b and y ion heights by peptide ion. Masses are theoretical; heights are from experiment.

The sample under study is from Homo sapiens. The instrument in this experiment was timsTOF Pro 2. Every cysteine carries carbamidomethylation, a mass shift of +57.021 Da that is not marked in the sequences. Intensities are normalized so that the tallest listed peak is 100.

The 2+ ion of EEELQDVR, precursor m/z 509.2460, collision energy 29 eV
259.092; 16 [b2+]
274.187; 48 [y2+]
388.135; 39 [b3+]
389.214; 100 [y3+]
517.273; 72 [y4+]
630.357; 66 [y5+]
759.400; 55 [y6+]
888.442; 30 [y7+]

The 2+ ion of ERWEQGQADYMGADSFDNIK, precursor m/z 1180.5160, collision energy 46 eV
374.240; 100 [y3+]
472.230; 23 [b3+]
636.335; 100 [y5+]
723.367; 68 [y6+]
786.353; 75 [b6+]
1100.476; 89 [b9+]

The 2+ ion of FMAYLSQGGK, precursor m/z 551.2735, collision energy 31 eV
261.156; 59 [y3+]
279.116; 27 [b2+]
350.153; 22 [b3+]
389.214; 32 [y4+]
476.246; 60 [y5+]
589.330; 81 [y6+]
752.394; 60 [y7+]
823.431; 100 [y8+]
954.471; 20 [y9+]
955.434; 49 [b9+]

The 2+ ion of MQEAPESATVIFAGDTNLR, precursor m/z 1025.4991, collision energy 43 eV
260.106; 11 [b2+]
288.203; 45 [y2+]
389.149; 42 [b3+]
460.186; 100 [b4+]
557.239; 12 [b5+]
618.321; 11 [y5+]
675.342; 49 [y6+]
686.281; 53 [b6+]
746.379; 56 [y7+]
773.313; 25 [b7+]
844.351; 36 [b8+]
893.448; 29 [y8+]
945.398; 34 [b9+]
1006.532; 44 [y9+]
1105.600; 23 [y10+]
1157.551; 42 [b11+]
1206.648; 36 [y11+]
1304.619; 20 [b12+]
1364.717; 10 [y13+]

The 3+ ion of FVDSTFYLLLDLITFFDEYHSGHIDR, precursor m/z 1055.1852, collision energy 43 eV
247.144; 95 [b2+]
362.171; 100 [b3+]
449.203; 96 [b4+]
550.251; 91 [b5+]
684.342; 93 [y6+]
688.305; 62 [y11++]
697.319; 54 [b6+]
761.839; 75 [y12++]
860.383; 71 [b7+]
868.905; 21 [y14++]
925.447; 79 [y15++]
973.467; 52 [b8+]
982.961; 70 [y16++]
984.465; 41 [y8+]
1039.503; 89 [y17++]
1096.045; 89 [y18++]
1152.587; 50 [y19++]
1228.534; 39 [y10+]
1234.118; 52 [y20++]
1459.206; 38 [y24++]

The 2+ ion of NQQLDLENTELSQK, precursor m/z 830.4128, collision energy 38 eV
243.109; 48 [b2+]
371.167; 100 [b3+]
475.287; 38 [y4+]
484.251; 14 [b4+]
604.330; 14 [y5+]
819.421; 52 [y7+]
1061.547; 18 [y9+]
1176.574; 15 [y10+]

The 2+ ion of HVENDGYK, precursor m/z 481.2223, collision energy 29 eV
237.135; 41 [b2+]
310.176; 36 [y2+]
366.177; 52 [b3+]
367.198; 55 [y3+]
480.220; 45 [b4+]
482.225; 24 [y4+]
595.247; 45 [b5+]
596.267; 68 [y5+]
652.269; 74 [b6+]
725.310; 100 [y6+]
815.332; 32 [b7+]
824.378; 58 [y7+]